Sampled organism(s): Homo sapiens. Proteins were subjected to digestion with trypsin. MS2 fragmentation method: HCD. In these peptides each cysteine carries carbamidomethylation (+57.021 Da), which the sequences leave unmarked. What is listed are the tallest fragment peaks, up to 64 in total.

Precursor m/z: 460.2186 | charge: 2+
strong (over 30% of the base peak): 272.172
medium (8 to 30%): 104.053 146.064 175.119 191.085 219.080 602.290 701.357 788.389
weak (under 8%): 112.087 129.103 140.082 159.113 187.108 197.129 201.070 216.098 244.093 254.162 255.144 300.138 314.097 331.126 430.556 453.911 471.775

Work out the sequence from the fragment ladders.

With a charge of 2+, the precursor at m/z 460.2186 amounts to 918.423 Da as a neutral molecule.

Reading from the C-terminal end, the y series starts at water plus a proton (19.018):
y1 175.119: +156.101 = R
y2 272.172: +97.053 = P
y(n) 602.290: +330.118 = an unread stretch
y(n) 701.357: +99.067 = V
y(n) 788.389: +87.032 = S
MH+ minus the last y ion: 131.04 = M

From these steps alone: MSV(330.118 Da)PR.

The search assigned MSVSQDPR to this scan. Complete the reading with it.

The gap of 330.118 is SQD, calculated 330.118.
The whole peptide comes to 918.423 Da, against 918.423 measured.

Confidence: 99%
Matched peaks:
m/z 272.172: y2
m/z 104.053: imm(M)
m/z 602.290: y5
m/z 788.389: y7
m/z 191.085: a2
m/z 175.119: y1
m/z 219.080: b2
m/z 701.357: y6
m/z 201.070: b2-H2O
m/z 300.138: b3-H2O
m/z 255.144: y2-NH3
m/z 331.126: int(SQD)
m/z 159.113: int(SV-CO)
m/z 187.108: int(SV)
m/z 254.162: y2-H2O
m/z 216.098: int(SQ)
m/z 112.087: imm(R-NH3)
m/z 244.093: int(QD)